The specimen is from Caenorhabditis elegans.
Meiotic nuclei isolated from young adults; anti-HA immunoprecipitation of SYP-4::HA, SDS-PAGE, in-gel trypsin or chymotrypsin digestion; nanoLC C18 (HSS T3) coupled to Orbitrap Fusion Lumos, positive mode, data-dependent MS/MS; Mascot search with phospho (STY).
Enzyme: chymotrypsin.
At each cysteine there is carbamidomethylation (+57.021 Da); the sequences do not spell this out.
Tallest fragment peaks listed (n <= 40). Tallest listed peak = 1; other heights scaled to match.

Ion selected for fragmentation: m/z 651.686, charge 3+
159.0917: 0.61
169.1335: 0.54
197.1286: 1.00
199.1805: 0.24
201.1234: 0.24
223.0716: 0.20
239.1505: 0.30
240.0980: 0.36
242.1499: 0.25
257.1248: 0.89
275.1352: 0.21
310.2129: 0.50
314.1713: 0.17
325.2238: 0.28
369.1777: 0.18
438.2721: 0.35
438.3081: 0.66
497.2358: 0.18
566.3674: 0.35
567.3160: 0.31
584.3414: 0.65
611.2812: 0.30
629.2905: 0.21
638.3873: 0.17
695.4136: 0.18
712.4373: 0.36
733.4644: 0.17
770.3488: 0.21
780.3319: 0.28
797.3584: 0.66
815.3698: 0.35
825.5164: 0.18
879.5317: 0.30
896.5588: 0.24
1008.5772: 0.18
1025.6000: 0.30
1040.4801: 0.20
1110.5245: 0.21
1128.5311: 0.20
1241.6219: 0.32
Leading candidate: QKEQDWIEAIKPVIQQ
Probability: 0.99
Other candidates: nothing close
Calculated monoisotopic mass: 1952.0367 Da
Matched intensity: 83%
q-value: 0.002
Observed mass: 1952.036 Da
Specificity: one end was not made by the enzyme
Residues the ladder does not order: Q1-D5, P12-I14
Annotation:
* 159.0917 = imm(W)
* 169.1335 = internal PV-CO
* 197.1286 = internal PV
* 239.1505 = b2-H2O
* 242.1499 = internal IQ
* 257.1248 = y2-H2O
* 275.1352 = y2
* 310.2129 = internal PVI
* 314.1713 = internal IEA
* 325.2238 = internal KPV
* 369.1777 = b3-NH3
* 438.2721 = internal PVIQ
* 438.3081 = internal IKPV
* 497.2358 = b4-NH3
* 567.3160 = y5-NH3
* 584.3414 = y5
* 611.2812 = b5-H2O
* 629.2905 = b5
* 695.4136 = y6-NH3
* 712.4373 = y6
* 797.3584 = b6-H2O
* 815.3698 = b6
* 825.5164 = y7
* 879.5317 = y8-NH3
* 896.5588 = y8
* 1008.5772 = y9-NH3
* 1025.6000 = y9
* 1040.4801 = b8-NH3
* 1110.5245 = b9-H2O
* 1128.5311 = b9
* 1241.6219 = b10